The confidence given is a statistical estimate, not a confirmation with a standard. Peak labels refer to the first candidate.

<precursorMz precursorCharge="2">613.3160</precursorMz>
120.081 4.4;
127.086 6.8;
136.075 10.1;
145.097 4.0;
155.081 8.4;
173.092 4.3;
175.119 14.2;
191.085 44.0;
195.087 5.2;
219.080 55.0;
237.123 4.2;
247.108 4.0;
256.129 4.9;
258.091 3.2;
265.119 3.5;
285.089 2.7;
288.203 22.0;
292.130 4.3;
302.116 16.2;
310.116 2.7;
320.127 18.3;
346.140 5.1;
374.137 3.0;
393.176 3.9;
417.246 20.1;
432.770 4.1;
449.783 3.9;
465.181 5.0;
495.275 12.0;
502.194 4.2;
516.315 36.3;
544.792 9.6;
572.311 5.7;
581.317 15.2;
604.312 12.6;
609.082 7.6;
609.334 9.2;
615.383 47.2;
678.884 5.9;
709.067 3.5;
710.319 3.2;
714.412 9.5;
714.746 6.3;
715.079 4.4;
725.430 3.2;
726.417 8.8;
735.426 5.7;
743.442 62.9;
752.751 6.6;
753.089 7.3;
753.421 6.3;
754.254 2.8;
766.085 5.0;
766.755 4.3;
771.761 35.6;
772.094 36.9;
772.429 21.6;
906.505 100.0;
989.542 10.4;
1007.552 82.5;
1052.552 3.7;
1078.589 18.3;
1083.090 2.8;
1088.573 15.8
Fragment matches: 175.119 (y1), 288.203 (y2), 417.246 (y3), 516.315 (y4), 615.383 (y5), 743.442 (y6), 906.505 (y7), 1007.552 (y8), 1078.589 (y9), 219.080 (b2), 320.127 (b3), 710.319 (b6), 725.430 (y6-H2O), 726.417 (y6-NH3), 989.542 (y8-H2O), 495.275 (y8-H2O^2+), 155.081 (b2-CH4SO), 256.129 (b3-CH4SO), 302.116 (b3-H2O), 465.181 (b4-H2O), 191.085 (a2), 292.130 (a3), 581.317 (p-CH4SO^2+), 604.312 (p-H2O^2+), 145.097 (int AT-CO), 173.092 (int AT), 237.123 (int TY-CO), 247.108 (int TY-H2O), 265.119 (int TY), 393.176 (int TYQ), 136.075 (imm. Y)
Peptide call: M[Oxidation]ATYQVVELR
Confidence: 0.99
PTMs: oxidation on M1 | Calculated mass: 1224.6173 Da | Precursor error: +0.2 ppm | Intensity explained: 72% | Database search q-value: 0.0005 | Neutral mass: 1224.617 Da

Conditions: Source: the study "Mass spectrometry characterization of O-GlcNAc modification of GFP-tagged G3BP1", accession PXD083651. Species listed for the study: Homo sapiens and Rattus norvegicus. Adenoviral EGFP-G3BP1 in H9c2 cells, GFP-Trap immunoprecipitation, SDS-PAGE, excised ~79 kDa doublet (bands a-b), in-gel trypsin digestion, C18 desalting; nanoLC on Orbitrap Fusion Lumos, data-dependent HCD-triggered EThcD (HexNAc oxonium ion triggered). Sample conditions: strain: H9c2; material: cardiomyoblast cells, GFP-Trap eluate gel band; genotype: overexpression of human EGFP-G3BP1 (adenovirus); dose: MOI 50; time: 24 h after transduction; medium: DMEM with 10% fetal bovine serum; extract: GFP-Trap pull-down, in-gel trypsin digest; fraction: gel bands a-b (~79 kDa doublet). Proteolysis: trypsin. Acquired on Orbitrap Fusion Lumos with HCD.